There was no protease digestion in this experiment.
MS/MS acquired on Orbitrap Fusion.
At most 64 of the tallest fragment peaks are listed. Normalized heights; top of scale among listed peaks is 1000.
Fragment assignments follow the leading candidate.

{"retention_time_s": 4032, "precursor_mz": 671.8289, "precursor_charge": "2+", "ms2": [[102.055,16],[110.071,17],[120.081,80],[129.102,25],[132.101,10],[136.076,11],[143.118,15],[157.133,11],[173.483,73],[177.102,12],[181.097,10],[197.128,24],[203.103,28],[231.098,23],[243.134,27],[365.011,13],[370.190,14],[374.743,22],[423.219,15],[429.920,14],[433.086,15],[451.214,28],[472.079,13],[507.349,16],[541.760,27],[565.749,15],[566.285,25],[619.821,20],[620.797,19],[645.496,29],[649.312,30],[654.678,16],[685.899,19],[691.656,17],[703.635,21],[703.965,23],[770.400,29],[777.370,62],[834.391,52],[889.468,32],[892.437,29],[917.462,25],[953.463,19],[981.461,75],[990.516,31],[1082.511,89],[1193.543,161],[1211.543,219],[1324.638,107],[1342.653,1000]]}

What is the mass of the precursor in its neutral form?
1341.643 Da, calculated as (m/z − 1.00728) × 2.

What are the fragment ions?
[(102.06, "imm E"), (120.08, "imm F"), (132.10, "y1"), (243.13, "y2-H2O"), (423.22, "a3"), (451.21, "b3"), (541.76, "b9^2+"), (566.29, "y5"), (649.31, "b5"), (777.37, "b6"), (834.39, "b7"), (892.44, "y8"), (917.46, "b8-CH4SO"), (953.46, "a8"), (981.46, "b8"), (1082.51, "b9"), (1193.54, "b10-H2O"), (1211.54, "b10"), (1342.65, "precursor")]

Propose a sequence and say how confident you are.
{"RM(ox)FPTQGFTEI": 0.99}

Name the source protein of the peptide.
Histone acetyltransferase KAT2A (KAT2A, Q92830), residues 566 to 576.

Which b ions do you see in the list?
b3, b5, b6, b7, b8, b9 and b10.